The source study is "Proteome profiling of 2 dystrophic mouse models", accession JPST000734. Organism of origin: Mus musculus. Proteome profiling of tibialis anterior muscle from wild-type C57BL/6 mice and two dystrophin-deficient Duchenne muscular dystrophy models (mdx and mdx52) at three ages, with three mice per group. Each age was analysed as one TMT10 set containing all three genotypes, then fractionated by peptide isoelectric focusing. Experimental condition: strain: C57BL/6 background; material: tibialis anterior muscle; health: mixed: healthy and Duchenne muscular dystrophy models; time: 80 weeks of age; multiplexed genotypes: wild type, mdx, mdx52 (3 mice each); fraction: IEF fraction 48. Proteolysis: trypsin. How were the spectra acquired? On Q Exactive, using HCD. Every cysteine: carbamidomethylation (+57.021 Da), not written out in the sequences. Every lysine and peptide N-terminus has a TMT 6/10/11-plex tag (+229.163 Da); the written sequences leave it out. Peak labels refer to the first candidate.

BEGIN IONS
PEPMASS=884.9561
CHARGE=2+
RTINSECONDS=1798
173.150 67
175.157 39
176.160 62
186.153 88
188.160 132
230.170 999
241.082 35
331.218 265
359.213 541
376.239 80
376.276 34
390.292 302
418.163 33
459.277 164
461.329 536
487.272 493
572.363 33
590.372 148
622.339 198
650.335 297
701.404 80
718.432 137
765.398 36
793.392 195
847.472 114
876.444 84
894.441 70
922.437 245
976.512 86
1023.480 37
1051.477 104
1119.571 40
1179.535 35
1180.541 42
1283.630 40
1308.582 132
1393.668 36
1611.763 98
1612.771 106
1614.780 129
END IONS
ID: none found
Neutral mass: 1767.898 Da